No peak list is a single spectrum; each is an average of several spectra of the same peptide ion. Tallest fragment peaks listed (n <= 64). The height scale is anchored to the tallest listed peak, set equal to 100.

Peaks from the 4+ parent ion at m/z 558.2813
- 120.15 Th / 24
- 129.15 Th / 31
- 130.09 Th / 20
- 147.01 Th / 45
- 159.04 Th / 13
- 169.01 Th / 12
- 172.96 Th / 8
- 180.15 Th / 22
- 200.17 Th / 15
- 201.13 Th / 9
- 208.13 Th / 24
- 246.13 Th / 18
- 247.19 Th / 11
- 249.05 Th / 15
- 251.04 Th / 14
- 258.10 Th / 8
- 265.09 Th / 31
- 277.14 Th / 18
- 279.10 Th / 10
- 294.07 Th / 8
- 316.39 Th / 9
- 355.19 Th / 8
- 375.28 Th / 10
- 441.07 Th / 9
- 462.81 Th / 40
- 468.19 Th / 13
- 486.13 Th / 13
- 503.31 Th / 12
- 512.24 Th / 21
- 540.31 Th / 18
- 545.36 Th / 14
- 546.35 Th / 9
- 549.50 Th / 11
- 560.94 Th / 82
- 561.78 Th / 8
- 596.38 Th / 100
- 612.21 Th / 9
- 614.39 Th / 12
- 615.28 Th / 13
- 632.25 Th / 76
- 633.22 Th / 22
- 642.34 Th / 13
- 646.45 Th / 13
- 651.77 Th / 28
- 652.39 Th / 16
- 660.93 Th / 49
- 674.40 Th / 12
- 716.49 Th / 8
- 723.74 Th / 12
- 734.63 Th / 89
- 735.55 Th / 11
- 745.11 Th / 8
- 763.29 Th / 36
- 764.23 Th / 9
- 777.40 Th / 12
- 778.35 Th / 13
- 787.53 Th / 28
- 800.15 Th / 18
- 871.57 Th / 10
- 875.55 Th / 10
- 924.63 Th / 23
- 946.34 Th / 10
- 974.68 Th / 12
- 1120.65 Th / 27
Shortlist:
1. KDMQEMFEAPVHLELWVK (prob. 99%)
Modifications: none; Molecular formula: C102H156N24O28S2; Monoisotopic mass: 2229.0962 Da; Share of listed intensity explained: 59%; Protein: GTPase Era (era, P06616); Position in protein: 263-280; Residues the ladder does not order: K1-M3, Q4-E5, L15-W16
Fragment matches:
120.15 immonium F
129.15 y1-H2O
147.01 y1
159.04 immonium W
246.13 y2
375.28 b3
462.81 y7++
512.24 y8++
545.36 y4
560.94 y9++
596.38 y10++
632.25 b5
633.22 b5 13C
660.93 y11++
674.40 y5
734.63 y12++
763.29 b6
764.23 b6 13C
787.53 y6
800.15 y13++
924.63 y7
1120.65 y9

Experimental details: Source organism: Escherichia coli. Which fragmentation method? HCD. Fragment m/z values are accurate only to about 0.5.